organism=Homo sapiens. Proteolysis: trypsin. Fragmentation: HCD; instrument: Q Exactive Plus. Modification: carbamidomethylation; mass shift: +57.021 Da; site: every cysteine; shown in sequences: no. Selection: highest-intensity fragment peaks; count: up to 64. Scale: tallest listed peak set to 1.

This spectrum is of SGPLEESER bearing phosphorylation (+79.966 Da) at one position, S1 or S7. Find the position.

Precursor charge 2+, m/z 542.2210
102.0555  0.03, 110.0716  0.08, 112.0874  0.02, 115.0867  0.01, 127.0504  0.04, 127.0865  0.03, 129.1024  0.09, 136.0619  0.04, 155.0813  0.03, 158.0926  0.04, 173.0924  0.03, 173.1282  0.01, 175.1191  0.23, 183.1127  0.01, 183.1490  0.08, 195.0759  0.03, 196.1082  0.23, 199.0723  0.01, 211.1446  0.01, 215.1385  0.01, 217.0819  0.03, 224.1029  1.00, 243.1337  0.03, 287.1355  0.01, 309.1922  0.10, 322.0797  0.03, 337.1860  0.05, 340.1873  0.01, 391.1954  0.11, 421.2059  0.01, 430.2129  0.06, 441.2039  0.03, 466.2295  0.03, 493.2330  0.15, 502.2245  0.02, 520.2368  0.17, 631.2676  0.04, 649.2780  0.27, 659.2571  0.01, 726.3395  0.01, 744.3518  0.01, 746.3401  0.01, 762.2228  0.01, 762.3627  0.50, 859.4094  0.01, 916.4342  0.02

The ions y(4) at 520.2368, y(5) at 649.2780 and y(6) at 762.3627 fit S1 and not S7. Modified at S1: S(ph)GPLEESER.

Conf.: almost certain
Labelled peaks: y(1) (175.1191); y(3) (391.1954); y(4) (520.2368); y(5) (649.2780); y(6) (762.3627); y(7) (859.4094); y(7)(2+) (430.2129); y(8) (916.4342); b(3) (322.0797); y(1)-NH3 (158.0926); y(2)-NH3 (287.1355); y(4)-H2O (502.2245); y(5)-H2O (631.2676); y(6)-H2O (744.3518); y(7)-H2O(2+) (421.2059); b(2)-H3PO4 (127.0504); b(3)-H3PO4 (224.1029); b(4)-H3PO4 (337.1860); b(5)-H3PO4 (466.2295); p-H3PO4(2+) (493.2330); internal GP-CO (127.0865); internal GP (155.0813); internal PL-CO (183.1490); internal ES-H2O (199.0723); internal PL (211.1446); internal LE-CO (215.1385); internal ES (217.0819); internal LE (243.1337); internal PLE (340.1873); imm E (102.0555); imm R-NH3 (112.0874)